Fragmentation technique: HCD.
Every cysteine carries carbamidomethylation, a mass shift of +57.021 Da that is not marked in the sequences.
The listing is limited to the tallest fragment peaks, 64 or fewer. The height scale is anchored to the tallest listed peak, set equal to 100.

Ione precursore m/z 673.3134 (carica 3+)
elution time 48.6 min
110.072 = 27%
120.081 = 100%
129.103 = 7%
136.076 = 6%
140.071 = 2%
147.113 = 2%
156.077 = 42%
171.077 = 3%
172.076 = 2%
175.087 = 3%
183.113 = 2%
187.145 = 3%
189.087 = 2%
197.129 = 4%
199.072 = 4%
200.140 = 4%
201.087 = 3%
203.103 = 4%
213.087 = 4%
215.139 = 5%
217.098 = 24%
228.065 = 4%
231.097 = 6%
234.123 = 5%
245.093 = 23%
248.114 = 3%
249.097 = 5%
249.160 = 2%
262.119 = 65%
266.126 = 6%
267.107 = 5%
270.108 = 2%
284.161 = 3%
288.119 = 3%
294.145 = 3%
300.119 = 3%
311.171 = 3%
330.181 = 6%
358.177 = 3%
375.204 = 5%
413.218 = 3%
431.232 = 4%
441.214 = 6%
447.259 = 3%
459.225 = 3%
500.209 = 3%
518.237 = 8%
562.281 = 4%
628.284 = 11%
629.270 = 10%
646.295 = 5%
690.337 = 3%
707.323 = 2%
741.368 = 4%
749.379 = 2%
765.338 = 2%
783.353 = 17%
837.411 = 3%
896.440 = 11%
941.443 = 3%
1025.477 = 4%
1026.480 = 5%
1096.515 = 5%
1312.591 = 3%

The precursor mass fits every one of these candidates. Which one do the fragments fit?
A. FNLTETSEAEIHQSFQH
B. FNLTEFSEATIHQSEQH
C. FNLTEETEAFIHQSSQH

The answer is A. Matched ions (b and y): 11 for A, 6 for B and 4 for C.

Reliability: confident
Peak assignments: 110.072 [H immonium], 120.081 [F immonium], 156.077 [y_1], 171.077 [internal-TS-H2O], 187.145 [internal-LT-CO], 189.087 [internal-TS], 197.129 [internal-LT-H2O], 201.087 [internal-EA], 203.103 [internal-TE-CO], 213.087 [internal-TE-H2O], 215.139 [internal-LT], 231.097 [internal-TE], 234.123 [a_2], 245.093 [b_2-NH3], 262.119 [b_2], 266.126 [y_2-H2O], 267.107 [y_2-NH3], 270.108 [internal-SEA-H2O], 288.119 [internal-SEA], 358.177 [b_3-NH3], 375.204 [b_3], 459.225 [b_4-NH3], 518.237 [y_4], 628.284 [y_5-H2O], 629.270 [y_5-NH3], 646.295 [y_5], 707.323 [y_12++], 765.338 [y_6-H2O], 783.353 [y_6], 896.440 [y_7], 1025.477 [y_8], 1026.480 [y_8 isotope], 1096.515 [y_9], 1312.591 [y_11]